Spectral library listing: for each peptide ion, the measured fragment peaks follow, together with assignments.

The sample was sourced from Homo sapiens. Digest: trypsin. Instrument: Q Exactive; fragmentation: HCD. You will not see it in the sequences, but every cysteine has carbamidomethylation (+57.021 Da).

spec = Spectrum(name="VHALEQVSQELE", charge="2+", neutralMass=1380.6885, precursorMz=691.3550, m_z=np.array([129.103, 130.050, 130.065, 130.086, 133.043, 133.061, 136.076, 147.077, 147.113, 148.061, 159.076, 159.092, 169.097, 173.128, 175.119, 187.144, 197.129, 201.124, 213.087, 215.140, 216.098, 237.135, 240.134, 241.082, 243.134, 246.144, 248.069, 249.160, 258.109, 261.144, 265.118, 276.065, 308.172, 328.113, 339.683, 345.141, 375.237, 379.702, 389.216, 421.257, 423.726, 432.734, 478.733, 538.302, 550.300, 561.286, 639.347, 662.329, 663.331, 669.355, 669.858, 678.358, 748.368, 760.416, 776.408, 777.425, 846.450, 847.442, 864.457, 923.484, 974.507, 992.519, 1038.497, 1121.559]), rel=np.array([40, 31, 13, 10, 13, 15, 100, 29, 11, 49, 12, 14, 9, 9, 34, 9, 15, 10, 10, 22, 35, 27, 9, 12, 14, 9, 8, 8, 23, 42, 8, 12, 25, 11, 10, 29, 11, 8, 22, 13, 11, 9, 8, 15, 25, 22, 36, 9, 15, 8, 11, 60, 10, 11, 14, 69, 20, 13, 21, 8, 12, 17, 9, 56]), ann=["", "y1-18", "", "", "", "", "", "", "", "y1", "", "", "", "", "", "", "", "", "", "", "SQ internal", "b2", "", "", "y2-18", "", "", "", "EQ internal", "y2", "", "", "b3", "", "b6^2", "SQE internal", "", "", "b7^2", "b4", "b8-18^2", "b8^2", "", "", "b5", "b10^2", "", "", "", "", "", "b6", "", "", "", "b7", "b8-18", "", "b8", "", "b9-18", "b9", "", "b10"])
Chance of being right: 0.99

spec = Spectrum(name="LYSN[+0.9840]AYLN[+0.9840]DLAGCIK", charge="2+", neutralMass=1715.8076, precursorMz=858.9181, m_z=np.array([129.103, 130.065, 130.087, 136.076, 147.113, 155.082, 156.077, 159.078, 159.092, 169.097, 173.129, 175.119, 183.112, 185.093, 187.072, 189.088, 199.181, 201.124, 213.088, 215.140, 226.119, 227.103, 229.118, 235.109, 240.135, 245.077, 249.160, 256.094, 274.103, 277.154, 294.953, 299.137, 327.131, 364.189, 437.169, 477.248, 485.218, 492.255, 513.209, 522.251, 548.286, 585.285, 612.281, 655.323, 661.372, 707.679, 776.404, 778.385, 783.379, 847.447, 891.428, 893.402, 946.448, 955.437, 1004.513, 1089.464, 1106.475, 1167.571, 1205.545, 1238.605, 1245.603, 1297.641, 1353.641, 1440.669]), rel=np.array([51, 16, 5, 100, 18, 6, 5, 8, 74, 6, 9, 26, 6, 5, 8, 5, 5, 8, 6, 5, 7, 7, 5, 7, 6, 5, 57, 5, 16, 28, 10, 9, 23, 7, 6, 16, 17, 37, 49, 5, 9, 5, 9, 24, 24, 5, 32, 7, 19, 6, 59, 5, 18, 7, 34, 6, 56, 25, 39, 9, 5, 5, 9, 17]), ann=["y1-18", "", "y1-17", "imm. Y", "y1", "", "", "", "", "", "", "", "", "", "", "", "", "", "", "", "", "", "", "", "", "", "a2", "SN[+0.9840]A-18 internal", "SN[+0.9840]A internal", "b2", "", "", "", "b3", "YSN[+0.9840]A internal", "y4", "", "", "", "", "y5", "", "", "", "y6", "", "y7", "", "", "", "y8", "", "", "", "y9", "", "", "y10", "", "y11", "", "", "y12", "y13"])
Chance of being right: 0.99